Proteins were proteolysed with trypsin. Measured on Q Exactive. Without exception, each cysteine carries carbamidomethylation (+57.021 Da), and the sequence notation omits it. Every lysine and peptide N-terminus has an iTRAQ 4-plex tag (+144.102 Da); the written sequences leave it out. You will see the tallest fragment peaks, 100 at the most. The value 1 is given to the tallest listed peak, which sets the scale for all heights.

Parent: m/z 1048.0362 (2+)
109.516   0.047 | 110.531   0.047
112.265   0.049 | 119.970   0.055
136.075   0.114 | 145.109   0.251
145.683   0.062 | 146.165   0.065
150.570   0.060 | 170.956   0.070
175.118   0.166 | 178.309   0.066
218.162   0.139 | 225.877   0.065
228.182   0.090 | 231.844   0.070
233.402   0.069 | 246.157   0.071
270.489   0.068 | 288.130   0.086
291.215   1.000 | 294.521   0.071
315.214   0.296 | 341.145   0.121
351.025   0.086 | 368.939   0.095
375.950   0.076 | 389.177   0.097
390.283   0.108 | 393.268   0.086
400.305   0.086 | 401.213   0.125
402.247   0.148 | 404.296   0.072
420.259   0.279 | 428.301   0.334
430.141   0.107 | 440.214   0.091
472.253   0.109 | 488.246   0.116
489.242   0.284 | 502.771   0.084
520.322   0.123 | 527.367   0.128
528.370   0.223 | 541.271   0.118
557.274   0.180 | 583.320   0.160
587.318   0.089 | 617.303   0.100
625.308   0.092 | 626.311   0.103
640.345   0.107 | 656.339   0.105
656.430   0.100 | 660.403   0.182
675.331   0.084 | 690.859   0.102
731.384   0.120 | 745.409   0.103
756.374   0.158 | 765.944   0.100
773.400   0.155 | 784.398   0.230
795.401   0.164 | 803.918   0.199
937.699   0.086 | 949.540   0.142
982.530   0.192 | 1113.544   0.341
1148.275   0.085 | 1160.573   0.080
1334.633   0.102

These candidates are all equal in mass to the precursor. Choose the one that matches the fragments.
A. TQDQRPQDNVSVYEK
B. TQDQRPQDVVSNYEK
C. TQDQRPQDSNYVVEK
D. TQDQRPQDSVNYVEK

Result: B, TQDQRPQDVVSNYEK. The b and y ion matches total 11 for A, 13 for B, 10 for C and 10 for D.

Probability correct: 0.99
Assigned peaks:
y1	291.215
y2	420.259
y3	583.320
y5	784.398
y7	982.530
y12++	803.918
b1	246.157
b3	489.242
b4	617.303
b5	773.400
b8	1113.544
b8++	557.274
b10++	656.339
y2-H2O	402.247
y11-NH3++	731.384
y12-NH3++	795.401
b5-NH3	756.374
b11-H2O++	690.859
a1	218.162
a5	745.409
PQD internal	341.145
PQDV internal	440.214
PQDVVS internal	626.311
Imm-Y	136.075
intact tag	145.109